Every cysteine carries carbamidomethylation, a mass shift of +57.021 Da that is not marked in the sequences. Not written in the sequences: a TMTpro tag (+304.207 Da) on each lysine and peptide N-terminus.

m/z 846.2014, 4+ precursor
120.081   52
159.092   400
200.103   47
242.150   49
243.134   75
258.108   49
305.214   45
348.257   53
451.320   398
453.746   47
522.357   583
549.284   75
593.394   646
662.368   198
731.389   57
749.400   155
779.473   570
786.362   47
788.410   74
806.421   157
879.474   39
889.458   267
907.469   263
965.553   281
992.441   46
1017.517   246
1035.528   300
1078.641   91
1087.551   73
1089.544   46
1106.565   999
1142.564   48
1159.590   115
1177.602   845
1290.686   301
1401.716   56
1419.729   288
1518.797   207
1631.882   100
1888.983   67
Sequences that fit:
* EDLSGTQAALEVIQESEAQLWWAAK [99%]
Mods: only the fixed ones
Elemental formula: C139[13C]14H239N33[15N]4O48
Cleavages seen: 19 of 24
Source protein: Cilia- and flagella-associated protein 298 (Cfap298, Q5U3Z0)
Protein positions: 172-196
Species: Rattus norvegicus
Neutral mass: 3380.776 Da
Annotation:
120.081   52 ?
159.092   400 immonium W
200.103   47 internal QA
242.150   49 internal IQ
243.134   75 internal LE
258.108   49 internal QE
305.214   45 whole tag
348.257   53 ?
451.320   398 y1
453.746   47 ?
522.357   583 y2
549.284   75 b2
593.394   646 y3
662.368   198 b3
731.389   57 b4-H2O
749.400   155 b4
779.473   570 y4
786.362   47 ?
788.410   74 b5-H2O
806.421   157 b5
879.474   39 a6
889.458   267 b6-H2O
907.469   263 b6
965.553   281 y5
992.441   46 ?
1017.517   246 b7-H2O
1035.528   300 b7
1078.641   91 y6
1087.551   73 ?
1089.544   46 b8-NH3
1106.565   999 b8
1142.564   48 ?
1159.590   115 b9-H2O
1177.602   845 b9
1290.686   301 b10
1401.716   56 b11-H2O
1419.729   288 b11
1518.797   207 b12
1631.882   100 b13
1888.983   67 b15

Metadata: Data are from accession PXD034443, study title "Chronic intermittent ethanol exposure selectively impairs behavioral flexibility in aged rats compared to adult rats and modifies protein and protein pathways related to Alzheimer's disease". The sample analysed here came from Rattus norvegicus. The sample: material: hippocampus; time: young adult (8 weeks old at start); tmt mix: ethanol gavage and water gavage rats; fraction: 23. Protease used: trypsin. Data were collected on Q Exactive HF.